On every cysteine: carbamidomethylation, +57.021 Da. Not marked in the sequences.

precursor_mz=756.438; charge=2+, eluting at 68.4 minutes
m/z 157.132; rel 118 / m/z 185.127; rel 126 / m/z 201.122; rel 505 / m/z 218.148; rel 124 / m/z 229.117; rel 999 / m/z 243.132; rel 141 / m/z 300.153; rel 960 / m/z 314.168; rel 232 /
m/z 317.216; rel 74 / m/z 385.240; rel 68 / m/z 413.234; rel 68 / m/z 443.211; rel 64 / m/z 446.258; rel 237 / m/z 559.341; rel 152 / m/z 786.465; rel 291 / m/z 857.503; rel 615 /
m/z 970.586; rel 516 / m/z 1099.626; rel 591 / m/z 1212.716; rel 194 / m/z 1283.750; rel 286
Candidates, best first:
1. VEALELANLIEVAK (confidence 0.99)
PTMs: none
Molecular formula: C68H118N16O22
Backbone bonds with an ion: 10 of 13
Neutral mass: 1510.861 Da
Assignments:
AL-CO internal	157.132
AL internal	185.127
a2	201.122
y2	218.148
b2	229.117
LE internal	243.132
b3	300.153
EAL internal	314.168
y3	317.216
a4	385.240
b4	413.234
EALE internal	443.211
y4	446.258
y5	559.341
y7	786.465
y8	857.503
y9	970.586
y10	1099.626
y11	1212.716
y12	1283.750

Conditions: The proteins were cleaved with trypsin. Mass spectrometer used: Q Exactive.